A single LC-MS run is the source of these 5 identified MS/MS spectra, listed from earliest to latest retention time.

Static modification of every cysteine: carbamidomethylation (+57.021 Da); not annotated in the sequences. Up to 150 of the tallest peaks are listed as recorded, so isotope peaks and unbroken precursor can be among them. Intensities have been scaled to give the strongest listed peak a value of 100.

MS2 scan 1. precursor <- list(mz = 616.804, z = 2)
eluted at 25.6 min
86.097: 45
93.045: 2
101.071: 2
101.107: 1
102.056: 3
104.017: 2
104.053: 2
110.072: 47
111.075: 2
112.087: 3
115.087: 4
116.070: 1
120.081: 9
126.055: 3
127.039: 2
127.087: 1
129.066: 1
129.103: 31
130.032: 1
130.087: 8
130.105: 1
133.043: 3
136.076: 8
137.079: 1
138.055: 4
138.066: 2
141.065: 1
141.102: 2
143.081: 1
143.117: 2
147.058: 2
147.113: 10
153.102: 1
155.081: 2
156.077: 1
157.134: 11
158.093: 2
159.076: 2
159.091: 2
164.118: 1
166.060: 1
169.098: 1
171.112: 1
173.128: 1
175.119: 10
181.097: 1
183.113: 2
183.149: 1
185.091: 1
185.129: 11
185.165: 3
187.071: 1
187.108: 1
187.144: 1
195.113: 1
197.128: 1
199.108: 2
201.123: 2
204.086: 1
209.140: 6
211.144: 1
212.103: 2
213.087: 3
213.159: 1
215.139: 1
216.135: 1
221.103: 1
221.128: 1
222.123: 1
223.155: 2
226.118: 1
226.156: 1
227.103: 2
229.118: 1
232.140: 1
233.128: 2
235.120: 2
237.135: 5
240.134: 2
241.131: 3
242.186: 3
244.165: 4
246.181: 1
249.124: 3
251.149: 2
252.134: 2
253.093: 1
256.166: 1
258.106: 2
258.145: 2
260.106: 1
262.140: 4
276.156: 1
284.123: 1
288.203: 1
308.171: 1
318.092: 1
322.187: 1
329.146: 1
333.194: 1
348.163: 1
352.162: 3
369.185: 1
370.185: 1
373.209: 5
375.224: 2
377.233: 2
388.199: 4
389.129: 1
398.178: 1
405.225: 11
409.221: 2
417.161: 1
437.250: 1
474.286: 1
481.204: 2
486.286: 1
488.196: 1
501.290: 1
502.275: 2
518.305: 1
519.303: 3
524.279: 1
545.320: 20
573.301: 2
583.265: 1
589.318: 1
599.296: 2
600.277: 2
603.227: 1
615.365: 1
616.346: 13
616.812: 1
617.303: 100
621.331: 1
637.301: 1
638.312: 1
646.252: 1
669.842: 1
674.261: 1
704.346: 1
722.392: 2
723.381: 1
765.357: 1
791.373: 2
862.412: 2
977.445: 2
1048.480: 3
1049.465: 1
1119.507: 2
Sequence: IAADASDDVIKD - fairly confident, 90%
Fragment annotation:
| m/z | ion |
|---|---|
| 86.097 | imm(L/I) |
| 101.107 | imm(K) |
| 157.134 | a2 |
| 185.129 | b2 |
| 256.166 | b3 |
| 258.106 | int AAD |
| 262.140 | y2 |
| 318.092 | int SDD |
| 329.146 | int AADA |
| 375.224 | y3 |
| 389.129 | int DASD |
| 417.161 | int SDDV |
| 474.286 | y4 |
| 589.318 | y5 |
| 704.346 | y6 |
| 791.373 | y7 |
| 862.412 | y8 |
| 977.445 | y9 |
| 1048.480 | y10 |
| 1119.507 | y11 |

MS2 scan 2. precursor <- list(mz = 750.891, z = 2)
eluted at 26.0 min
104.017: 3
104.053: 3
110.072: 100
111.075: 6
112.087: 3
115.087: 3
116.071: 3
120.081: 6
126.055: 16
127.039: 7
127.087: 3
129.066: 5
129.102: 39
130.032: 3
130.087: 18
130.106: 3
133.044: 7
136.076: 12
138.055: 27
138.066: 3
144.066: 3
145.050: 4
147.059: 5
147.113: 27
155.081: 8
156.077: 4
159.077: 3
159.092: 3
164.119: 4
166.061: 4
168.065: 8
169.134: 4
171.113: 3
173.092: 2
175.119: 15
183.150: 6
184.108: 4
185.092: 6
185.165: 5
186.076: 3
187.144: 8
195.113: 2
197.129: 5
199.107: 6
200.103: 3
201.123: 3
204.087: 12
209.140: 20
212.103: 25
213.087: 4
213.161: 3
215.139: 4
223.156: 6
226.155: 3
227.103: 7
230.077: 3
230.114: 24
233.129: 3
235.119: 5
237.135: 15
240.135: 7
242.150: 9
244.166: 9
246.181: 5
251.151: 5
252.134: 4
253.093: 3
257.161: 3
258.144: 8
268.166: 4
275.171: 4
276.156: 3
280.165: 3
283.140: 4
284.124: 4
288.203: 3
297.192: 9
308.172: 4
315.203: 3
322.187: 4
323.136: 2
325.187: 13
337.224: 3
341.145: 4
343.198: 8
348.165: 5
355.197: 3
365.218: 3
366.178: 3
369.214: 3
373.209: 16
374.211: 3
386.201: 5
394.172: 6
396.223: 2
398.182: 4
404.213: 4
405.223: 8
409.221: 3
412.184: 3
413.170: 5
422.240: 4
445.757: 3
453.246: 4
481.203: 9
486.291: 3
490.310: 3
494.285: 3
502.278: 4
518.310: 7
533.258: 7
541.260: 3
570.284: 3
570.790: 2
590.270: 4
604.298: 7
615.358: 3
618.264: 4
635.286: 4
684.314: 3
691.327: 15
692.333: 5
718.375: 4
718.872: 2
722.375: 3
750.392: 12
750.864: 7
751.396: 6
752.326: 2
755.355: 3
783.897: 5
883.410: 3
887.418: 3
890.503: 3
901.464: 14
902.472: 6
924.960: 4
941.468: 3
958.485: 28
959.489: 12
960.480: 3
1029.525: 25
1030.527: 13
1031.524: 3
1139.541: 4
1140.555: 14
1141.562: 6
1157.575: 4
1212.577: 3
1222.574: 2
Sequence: GATLQAGPISAEEQK with an M+1 precursor - confident, 99%
Fragment annotation:
| m/z | ion |
|---|---|
| 129.066 | b2 |
| 129.102 | y1-H2O |
| 130.087 | y1-NH3 |
| 130.106 | y1-H2O 13C |
| 147.113 | y1 |
| 212.103 | b3-H2O |
| 230.114 | b3 |
| 257.161 | y2-H2O |
| 258.144 | y2-NH3 |
| 268.166 | int GPI |
| 275.171 | y2 |
| 315.203 | a4 |
| 325.187 | b4-H2O |
| 343.198 | b4 |
| 355.197 | int GPIS |
| 369.214 | int PISA |
| 386.201 | y3-H2O |
| 404.213 | y3 |
| 453.246 | b5-H2O |
| 533.258 | y4 |
| 570.284 | y11-H2O++ |
| 570.790 | y11-H2O++ 13C |
| 604.298 | y5 |
| 691.327 | y6 |
| 692.333 | y6 13C |
| 750.392 | precursor++ |
| 901.464 | y8 |
| 902.472 | y8 13C |
| 941.468 | y9-NH3 |
| 958.485 | y9 |
| 959.489 | y9 13C |
| 1029.525 | y10 |
| 1030.527 | y10 13C |
| 1031.524 | y10 13C2 |
| 1140.555 | y11-NH3 |
| 1141.562 | y11-NH3 13C |
| 1157.575 | y11 |

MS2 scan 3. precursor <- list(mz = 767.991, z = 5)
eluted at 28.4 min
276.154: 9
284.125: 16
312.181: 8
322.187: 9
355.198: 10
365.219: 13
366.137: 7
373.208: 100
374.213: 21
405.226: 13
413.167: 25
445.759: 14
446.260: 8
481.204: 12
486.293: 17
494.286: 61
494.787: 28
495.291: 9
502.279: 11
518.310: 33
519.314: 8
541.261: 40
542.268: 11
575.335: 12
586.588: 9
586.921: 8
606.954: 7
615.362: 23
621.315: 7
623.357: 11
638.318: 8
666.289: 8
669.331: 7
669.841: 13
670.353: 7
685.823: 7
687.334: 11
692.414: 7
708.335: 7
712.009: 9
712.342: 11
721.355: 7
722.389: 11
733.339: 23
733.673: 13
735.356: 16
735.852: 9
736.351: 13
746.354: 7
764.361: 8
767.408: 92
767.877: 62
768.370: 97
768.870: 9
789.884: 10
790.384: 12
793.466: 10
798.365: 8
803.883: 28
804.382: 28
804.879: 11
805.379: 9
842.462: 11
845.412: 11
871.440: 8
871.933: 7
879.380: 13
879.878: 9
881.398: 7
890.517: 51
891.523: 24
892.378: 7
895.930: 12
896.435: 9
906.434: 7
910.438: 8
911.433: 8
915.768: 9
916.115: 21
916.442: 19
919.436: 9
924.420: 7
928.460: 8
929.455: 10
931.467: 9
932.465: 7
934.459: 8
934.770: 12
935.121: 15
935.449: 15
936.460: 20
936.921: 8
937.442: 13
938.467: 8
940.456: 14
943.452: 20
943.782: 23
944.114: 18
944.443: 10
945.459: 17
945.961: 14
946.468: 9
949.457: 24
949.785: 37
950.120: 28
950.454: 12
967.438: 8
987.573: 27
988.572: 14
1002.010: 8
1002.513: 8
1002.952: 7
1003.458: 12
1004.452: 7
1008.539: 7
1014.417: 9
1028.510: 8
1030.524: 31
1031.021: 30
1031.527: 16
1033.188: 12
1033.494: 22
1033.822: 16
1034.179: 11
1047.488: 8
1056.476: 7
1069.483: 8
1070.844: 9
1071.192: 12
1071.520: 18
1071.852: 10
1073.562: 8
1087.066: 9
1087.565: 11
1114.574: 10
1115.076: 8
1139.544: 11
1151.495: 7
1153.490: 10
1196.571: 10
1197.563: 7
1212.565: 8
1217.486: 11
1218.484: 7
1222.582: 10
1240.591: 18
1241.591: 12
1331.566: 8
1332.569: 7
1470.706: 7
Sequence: DLVKHVEDHCHVHPDADGYRPPVATPPGIHIPEK with an M+3 precursor - fairly confident, 90%
Fragment annotation:
| m/z | ion |
|---|---|
| 276.154 | y2 |
| 284.125 | int PDA |
| 312.181 | y5++ |
| 355.198 | y3-H2O |
| 365.219 | int PPVA |
| 373.208 | y3 |
| 374.213 | y3 13C |
| 405.226 | int PGIH |
| 445.759 | y8++ |
| 446.260 | y8++ 13C |
| 481.204 | int HVED |
| 486.293 | y4 |
| 494.286 | y9++ |
| 494.787 | y9++ 13C |
| 495.291 | y9++ 13C2 |
| 502.279 | int PPGIH |
| 518.310 | int PGIHI |
| 519.314 | int PGIHI 13C |
| 575.335 | b5-H2O |
| 606.954 | b15+++ |
| 615.362 | int PPGIHI |
| 623.357 | y5 |
| 685.823 | b11++ |
| 692.414 | b6 |
| 735.356 | b12++ |
| 735.852 | b12++ 13C |
| 736.351 | b12++ 13C2 |
| 793.466 | y7 |
| 803.883 | b13++ |
| 804.382 | b13++ 13C |
| 804.879 | b13++ 13C2 |
| 805.379 | b13++ 13C3 |
| 890.517 | y8 |
| 891.523 | y8 13C |
| 915.768 | b24+++ |
| 919.436 | b8-NH3 |
| 936.460 | b8 |
| 936.921 | b16-NH3++ |
| 945.459 | b16++ |
| 945.961 | b16++ 13C |
| 946.468 | b16++ 13C2 |
| 949.457 | b25+++ |
| 949.785 | b25+++ 13C |
| 950.120 | b25+++ 13C2 |
| 950.454 | b25+++ 13C3 |
| 987.573 | y9 |
| 988.572 | y9 13C |
| 1002.952 | b17++ |
| 1003.458 | b17++ 13C |
| 1070.844 | b29+++ |
| 1073.562 | b9 |

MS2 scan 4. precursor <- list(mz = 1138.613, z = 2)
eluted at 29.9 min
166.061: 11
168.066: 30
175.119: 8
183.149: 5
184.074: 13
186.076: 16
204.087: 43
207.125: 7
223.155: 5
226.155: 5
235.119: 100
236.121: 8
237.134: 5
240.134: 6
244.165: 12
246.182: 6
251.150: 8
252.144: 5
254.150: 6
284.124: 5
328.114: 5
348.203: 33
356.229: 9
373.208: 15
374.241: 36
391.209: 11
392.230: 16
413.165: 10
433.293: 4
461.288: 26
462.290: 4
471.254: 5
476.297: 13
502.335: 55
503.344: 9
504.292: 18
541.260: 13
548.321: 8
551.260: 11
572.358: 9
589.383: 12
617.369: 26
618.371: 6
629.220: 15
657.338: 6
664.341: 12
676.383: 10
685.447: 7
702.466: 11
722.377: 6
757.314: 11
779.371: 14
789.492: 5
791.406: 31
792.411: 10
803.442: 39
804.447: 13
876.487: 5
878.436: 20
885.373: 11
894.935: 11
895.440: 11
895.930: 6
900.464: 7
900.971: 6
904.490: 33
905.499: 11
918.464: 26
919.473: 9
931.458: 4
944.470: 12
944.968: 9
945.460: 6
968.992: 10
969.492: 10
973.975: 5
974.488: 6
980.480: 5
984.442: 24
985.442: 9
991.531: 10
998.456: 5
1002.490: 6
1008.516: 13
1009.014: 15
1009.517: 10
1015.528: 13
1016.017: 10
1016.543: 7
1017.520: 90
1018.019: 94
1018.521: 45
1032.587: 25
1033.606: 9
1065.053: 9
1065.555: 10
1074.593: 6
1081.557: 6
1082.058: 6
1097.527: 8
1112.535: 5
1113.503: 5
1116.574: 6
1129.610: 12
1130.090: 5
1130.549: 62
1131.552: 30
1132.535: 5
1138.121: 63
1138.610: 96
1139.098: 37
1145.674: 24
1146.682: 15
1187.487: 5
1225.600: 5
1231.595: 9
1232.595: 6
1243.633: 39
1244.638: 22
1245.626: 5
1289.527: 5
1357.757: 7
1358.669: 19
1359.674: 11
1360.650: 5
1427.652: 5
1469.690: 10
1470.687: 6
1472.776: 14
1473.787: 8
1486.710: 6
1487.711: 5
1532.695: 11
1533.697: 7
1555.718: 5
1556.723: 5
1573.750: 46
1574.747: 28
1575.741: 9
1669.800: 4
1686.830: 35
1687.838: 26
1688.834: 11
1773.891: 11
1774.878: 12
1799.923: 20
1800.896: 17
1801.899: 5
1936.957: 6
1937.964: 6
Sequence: LKPHLLSQDLPDDWDKGAVK with an M+1 precursor - confident, 99%
Fragment annotation:
| m/z | ion |
|---|---|
| 207.125 | int PH-CO |
| 223.155 | int HL-CO |
| 226.155 | int KP |
| 235.119 | int PH |
| 236.121 | int PH 13C |
| 246.182 | y2 |
| 251.150 | int HL |
| 328.114 | int PDD |
| 348.203 | int PHL |
| 356.229 | y4-H2O |
| 374.241 | y4 |
| 461.288 | int PHLL |
| 462.290 | int PHLL 13C |
| 476.297 | b4 |
| 502.335 | y5 |
| 503.344 | y5 13C |
| 548.321 | int PHLLS |
| 572.358 | b5-NH3 |
| 589.383 | b5 |
| 617.369 | y6 |
| 618.371 | y6 13C |
| 629.220 | int PDDWD |
| 676.383 | int PHLLSQ |
| 685.447 | b6-NH3 |
| 702.466 | b6 |
| 757.314 | int PDDWDK |
| 789.492 | b7 |
| 803.442 | y7 |
| 804.447 | y7 13C |
| 878.436 | b15-H2O++ |
| 900.464 | y16++ |
| 900.971 | y16++ 13C |
| 918.464 | y8 |
| 919.473 | y8 13C |
| 968.992 | y17++ |
| 969.492 | y17++ 13C |
| 1008.516 | y18-H2O++ |
| 1009.014 | y18-H2O++ 13C |
| 1009.517 | y18-H2O++ 13C2 |
| 1015.528 | b18++ |
| 1017.520 | y18++ |
| 1018.019 | y18++ 13C |
| 1018.521 | y18++ 13C2 |
| 1032.587 | b9 |
| 1065.053 | b19++ |
| 1065.555 | b19++ 13C |
| 1081.557 | y19++ |
| 1082.058 | y19++ 13C |
| 1112.535 | y10-H2O |
| 1129.610 | precursor-NH3++ |
| 1130.549 | y10 |
| 1131.552 | y10 13C |
| 1145.674 | b10 |
| 1146.682 | b10 13C |
| 1243.633 | y11 |
| 1244.638 | y11 13C |
| 1357.757 | b12 |
| 1358.669 | y12 |
| 1359.674 | y12 13C |
| 1469.690 | y13-NH3 |
| 1470.687 | y13-NH3 13C |
| 1472.776 | b13 |
| 1473.787 | b13 13C |
| 1486.710 | y13 |
| 1487.711 | y13 13C |
| 1555.718 | y14-H2O |
| 1556.723 | y14-H2O 13C |
| 1573.750 | y14 |
| 1574.747 | y14 13C |
| 1575.741 | y14 13C2 |
| 1669.800 | y15-NH3 |
| 1686.830 | y15 |
| 1687.838 | y15 13C |
| 1688.834 | y15 13C2 |
| 1773.891 | b15 |
| 1799.923 | y16 |
| 1936.957 | y17 |
| 1937.964 | y17 13C |

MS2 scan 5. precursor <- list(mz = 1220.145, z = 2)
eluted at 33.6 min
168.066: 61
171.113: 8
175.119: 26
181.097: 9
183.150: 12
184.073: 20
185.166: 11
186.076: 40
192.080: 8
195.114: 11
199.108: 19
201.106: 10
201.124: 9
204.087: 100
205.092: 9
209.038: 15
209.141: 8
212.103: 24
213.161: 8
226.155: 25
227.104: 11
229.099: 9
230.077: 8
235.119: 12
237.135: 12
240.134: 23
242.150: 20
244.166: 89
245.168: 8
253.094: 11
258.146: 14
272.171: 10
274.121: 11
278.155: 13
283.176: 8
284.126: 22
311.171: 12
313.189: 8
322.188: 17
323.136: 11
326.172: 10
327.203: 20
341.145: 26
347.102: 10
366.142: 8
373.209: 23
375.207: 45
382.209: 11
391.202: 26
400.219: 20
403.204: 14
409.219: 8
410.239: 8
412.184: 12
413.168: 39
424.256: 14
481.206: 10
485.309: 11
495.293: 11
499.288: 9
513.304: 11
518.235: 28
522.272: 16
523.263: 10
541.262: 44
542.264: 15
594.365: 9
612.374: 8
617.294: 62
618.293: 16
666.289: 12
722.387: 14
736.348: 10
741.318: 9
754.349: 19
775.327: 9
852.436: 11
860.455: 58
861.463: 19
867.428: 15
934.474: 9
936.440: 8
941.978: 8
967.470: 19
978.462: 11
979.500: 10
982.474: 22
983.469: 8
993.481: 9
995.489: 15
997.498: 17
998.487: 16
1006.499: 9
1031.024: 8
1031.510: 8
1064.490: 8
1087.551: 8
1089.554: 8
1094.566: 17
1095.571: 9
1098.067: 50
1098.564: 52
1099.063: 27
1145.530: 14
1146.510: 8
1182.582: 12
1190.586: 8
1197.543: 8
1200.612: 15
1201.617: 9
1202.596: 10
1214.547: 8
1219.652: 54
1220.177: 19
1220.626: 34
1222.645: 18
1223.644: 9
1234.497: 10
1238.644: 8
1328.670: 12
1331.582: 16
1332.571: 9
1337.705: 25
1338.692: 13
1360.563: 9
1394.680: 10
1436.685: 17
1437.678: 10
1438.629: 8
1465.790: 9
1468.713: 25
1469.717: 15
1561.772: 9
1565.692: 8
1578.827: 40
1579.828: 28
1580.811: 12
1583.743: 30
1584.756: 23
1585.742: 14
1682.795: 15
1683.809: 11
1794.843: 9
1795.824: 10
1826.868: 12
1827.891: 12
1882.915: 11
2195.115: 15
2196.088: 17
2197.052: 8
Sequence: AIGASLVDMDKVQLHPTGFVDPK with an M+1 precursor - fairly confident, 90%
Fragment annotation:
| m/z | ion |
|---|---|
| 226.155 | y2-H2O |
| 242.150 | b3 |
| 244.166 | y2 |
| 245.168 | y2 13C |
| 313.189 | b4 |
| 382.209 | b5-H2O |
| 400.219 | b5 |
| 485.309 | a6 |
| 495.293 | b6-H2O |
| 513.304 | b6 |
| 594.365 | b7-H2O |
| 612.374 | b7 |
| 617.294 | int PTGFVD |
| 618.293 | int PTGFVD 13C |
| 860.455 | y8 |
| 861.463 | y8 13C |
| 979.500 | y9-H2O |
| 997.498 | y9 |
| 1089.554 | b21-NH3++ |
| 1098.067 | b21++ |
| 1098.564 | b21++ 13C |
| 1099.063 | b21++ 13C2 |
| 1200.612 | b12 |
| 1201.617 | b12 13C |
| 1238.644 | y11 |
| 1328.670 | b13 |
| 1337.705 | y12 |
| 1465.790 | y13 |
| 1561.772 | b15-NH3 |
| 1578.827 | b15 |
| 1579.828 | b15 13C |
| 1580.811 | y14 |
| 2195.115 | b21 |

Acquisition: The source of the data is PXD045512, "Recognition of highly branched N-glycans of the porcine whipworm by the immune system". Derived from Trichuris suis. The study characterises N-glycans of the porcine whipworm Trichuris suis and tests their recognition by lectins, C-reactive protein and infected pig sera using a natural glycan microarray. The deposited LC-MS/MS run is a proteomic identification of a selected SDS-PAGE gel band from worm material. Peptides were generated by digestion with trypsin. MS instrument: Q Exactive.